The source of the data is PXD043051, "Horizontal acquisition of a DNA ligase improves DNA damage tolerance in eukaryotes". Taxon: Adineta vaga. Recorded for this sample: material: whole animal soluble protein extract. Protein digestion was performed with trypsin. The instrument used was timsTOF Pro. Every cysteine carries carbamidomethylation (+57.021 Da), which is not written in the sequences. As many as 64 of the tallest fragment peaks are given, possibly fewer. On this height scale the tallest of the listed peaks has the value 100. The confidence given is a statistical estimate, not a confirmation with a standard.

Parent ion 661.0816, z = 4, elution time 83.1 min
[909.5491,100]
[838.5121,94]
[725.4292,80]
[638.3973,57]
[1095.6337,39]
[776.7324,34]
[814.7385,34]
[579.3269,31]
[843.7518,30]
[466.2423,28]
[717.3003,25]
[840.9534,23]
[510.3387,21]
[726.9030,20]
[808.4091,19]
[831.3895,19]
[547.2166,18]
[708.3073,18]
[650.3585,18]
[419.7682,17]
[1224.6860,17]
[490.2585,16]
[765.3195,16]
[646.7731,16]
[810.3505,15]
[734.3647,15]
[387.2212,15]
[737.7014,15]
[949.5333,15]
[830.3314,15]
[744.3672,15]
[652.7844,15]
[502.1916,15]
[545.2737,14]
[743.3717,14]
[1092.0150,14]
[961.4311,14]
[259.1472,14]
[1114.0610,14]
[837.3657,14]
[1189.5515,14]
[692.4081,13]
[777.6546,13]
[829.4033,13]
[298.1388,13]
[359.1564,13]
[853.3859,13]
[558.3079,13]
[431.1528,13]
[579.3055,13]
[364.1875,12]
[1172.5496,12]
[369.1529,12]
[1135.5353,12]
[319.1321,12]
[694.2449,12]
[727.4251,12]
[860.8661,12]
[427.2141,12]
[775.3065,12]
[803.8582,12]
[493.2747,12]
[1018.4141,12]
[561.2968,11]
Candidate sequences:
1. LSDVDKDGMLDIDEWALSQHLIK (highly likely, 90%)
Modified residues: none; Precursor mass error: -5.0 ppm; Share of listed intensity explained: 44%; Backbone bonds with an ion: 10 of 22; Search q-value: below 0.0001; Neutral mass: 2640.297 Da; Order taken from the database: L1-V4, D5-M9, L10-D11, I12-D13, H20-K23
Ion assignments: 298.1388 (b3-H2O), 359.1564 (int DKD), 419.7682 (y7++), 466.2423 (int LSQH), 502.1916 (int DEWA), 510.3387 (y4), 638.3973 (y5), 725.4292 (y6), 726.9030 (y12++), 838.5121 (y7), 840.9534 (y14++), 909.5491 (y8), 961.4311 (b9), 1095.6337 (y9), 1114.0610 (y19++), 1189.5515 (b11), 1224.6860 (y10)